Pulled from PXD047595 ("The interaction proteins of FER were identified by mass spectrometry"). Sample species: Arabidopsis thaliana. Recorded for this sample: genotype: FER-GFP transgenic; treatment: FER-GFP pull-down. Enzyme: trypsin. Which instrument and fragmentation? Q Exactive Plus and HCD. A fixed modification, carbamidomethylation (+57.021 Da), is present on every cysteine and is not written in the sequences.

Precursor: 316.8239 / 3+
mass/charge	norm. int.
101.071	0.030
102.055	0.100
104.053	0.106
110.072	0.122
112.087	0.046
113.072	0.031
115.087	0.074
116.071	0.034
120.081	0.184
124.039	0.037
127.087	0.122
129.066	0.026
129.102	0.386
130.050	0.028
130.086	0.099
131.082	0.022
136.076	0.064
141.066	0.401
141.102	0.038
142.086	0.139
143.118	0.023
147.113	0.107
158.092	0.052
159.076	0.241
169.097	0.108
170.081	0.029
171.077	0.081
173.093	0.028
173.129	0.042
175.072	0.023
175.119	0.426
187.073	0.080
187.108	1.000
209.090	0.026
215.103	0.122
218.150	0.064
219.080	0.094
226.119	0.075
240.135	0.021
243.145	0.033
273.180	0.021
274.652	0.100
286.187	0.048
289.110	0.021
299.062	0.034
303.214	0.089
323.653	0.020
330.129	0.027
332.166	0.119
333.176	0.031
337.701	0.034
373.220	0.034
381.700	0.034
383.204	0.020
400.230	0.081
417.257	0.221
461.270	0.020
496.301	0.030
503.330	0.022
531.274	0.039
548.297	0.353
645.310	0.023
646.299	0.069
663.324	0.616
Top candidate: ADVDMNKR
Confidence: very high, 99%
PTMs: none
Precursor error: +0.4 ppm
Explained intensity: 41%
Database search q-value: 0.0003
Observed mass: 947.450 Da
Fragment annotation: 663.324 y5, 175.119 y1, 548.297 y4, 159.076 a2, 417.257 y3, 332.166 y5++, 104.053 imm. M, 274.652 y4++, 303.214 y2, 400.230 y3-NH3, 187.073 b2, 646.299 y5-NH3, 158.092 y1-NH3, 286.187 y2-NH3, 112.087 imm. R-NH3, 531.274 y4-NH3, 381.700 y6++, 330.129 internal DVD, 645.310 y5-H2O, 323.653 y5-NH3++